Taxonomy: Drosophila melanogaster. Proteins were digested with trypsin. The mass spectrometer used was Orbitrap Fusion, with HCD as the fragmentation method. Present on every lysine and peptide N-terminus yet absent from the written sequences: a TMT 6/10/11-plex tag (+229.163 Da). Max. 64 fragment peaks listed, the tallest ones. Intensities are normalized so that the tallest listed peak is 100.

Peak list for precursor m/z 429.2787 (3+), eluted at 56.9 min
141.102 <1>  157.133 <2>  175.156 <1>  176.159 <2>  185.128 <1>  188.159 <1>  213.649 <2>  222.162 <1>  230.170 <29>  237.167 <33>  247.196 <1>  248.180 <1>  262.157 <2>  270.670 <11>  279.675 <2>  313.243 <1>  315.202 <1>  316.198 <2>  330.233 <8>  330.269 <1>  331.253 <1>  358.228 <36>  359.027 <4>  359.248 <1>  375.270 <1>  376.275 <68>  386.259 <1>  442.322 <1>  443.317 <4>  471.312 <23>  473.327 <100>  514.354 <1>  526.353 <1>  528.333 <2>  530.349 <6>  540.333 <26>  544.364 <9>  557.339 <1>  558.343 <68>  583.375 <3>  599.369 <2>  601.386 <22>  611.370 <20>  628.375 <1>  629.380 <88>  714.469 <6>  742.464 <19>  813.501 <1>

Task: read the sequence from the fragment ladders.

Precursor (3+) at m/z 429.2787: neutral mass 1284.814 Da.

Reading the y ions from the C-terminus, with water plus a proton (19.018) as the start:
y1 376.275: +357.257 = K(+229.16)
y2 473.327: +97.052 = P
y3 544.364: +71.037 = A
Delta mass, final y ion to intact peptide (MH+): 741.46 = an unread stretch

Beginning at a proton (1.007), read the b ions from the N-terminus:
b1 358.228: +357.221 = Q with the terminal +229.16
b2 471.312: +113.084 = L/I
b3 558.343: +87.031 = S
b4 629.380: +71.037 = A
b5 742.464: +113.084 = L/I
b6 813.501: +71.037 = A
Final b -> MH+ less water: 454.31 = a gap consistent with K(+229.16) + P

Match: QLSALAPK, calculated mass 1284.817 Da. Caveat: nothing in these steps tells L from I.

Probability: 99%
Annotation: 473.327 -> y2, 629.380 -> b4, 376.275 -> y1, 558.343 -> b3, 358.228 -> b1, 237.167 -> y2^2, 230.170 -> intact tag, 540.333 -> b3-H2O, 471.312 -> b2, 601.386 -> a4, 611.370 -> b4-H2O, 742.464 -> b5, 544.364 -> y3, 330.233 -> a1, 714.469 -> a5, 530.349 -> a3, 443.317 -> a2, 157.133 -> internal-AL-CO, 359.248 -> y1-NH3, 813.501 -> b6, 185.128 -> internal-AL, 526.353 -> y3-H2O